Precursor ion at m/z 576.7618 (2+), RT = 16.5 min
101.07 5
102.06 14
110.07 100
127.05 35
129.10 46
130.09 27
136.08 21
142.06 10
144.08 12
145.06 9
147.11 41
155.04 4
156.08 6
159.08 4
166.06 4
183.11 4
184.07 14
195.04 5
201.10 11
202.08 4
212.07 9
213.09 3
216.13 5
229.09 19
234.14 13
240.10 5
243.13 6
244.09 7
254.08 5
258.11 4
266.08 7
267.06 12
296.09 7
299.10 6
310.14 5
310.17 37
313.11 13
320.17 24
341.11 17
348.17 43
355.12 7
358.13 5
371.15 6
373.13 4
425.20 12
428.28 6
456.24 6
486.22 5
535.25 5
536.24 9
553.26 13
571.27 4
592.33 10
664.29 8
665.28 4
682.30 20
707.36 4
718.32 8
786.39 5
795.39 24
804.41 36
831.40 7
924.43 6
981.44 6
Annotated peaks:
147.11,y1
310.17,y2
425.20,y3
553.26,y4
682.30,y5
795.39,y6
924.43,y7
981.44,y8
229.09,b2
358.13,b3
129.10,y1-H2O
130.09,y1-NH3
535.25,y4-H2O
536.24,y4-NH3
664.29,y5-H2O
665.28,y5-NH3
212.07,b2-NH3
341.11,b3-NH3
144.08,a1
201.10,a2
355.12,int EQD-H2O
373.13,int EQD
486.22,int LEQD
101.07,immonium Q
102.06,immonium E
136.08,immonium Y
Suggested sequence: (cam)-NGELEQDYK
Assignment confidence: 0.80

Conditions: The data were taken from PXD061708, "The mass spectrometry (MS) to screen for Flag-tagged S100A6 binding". Organism: Homo sapiens. The digesting enzyme was trypsin. How were the spectra acquired? On Q Exactive, using HCD.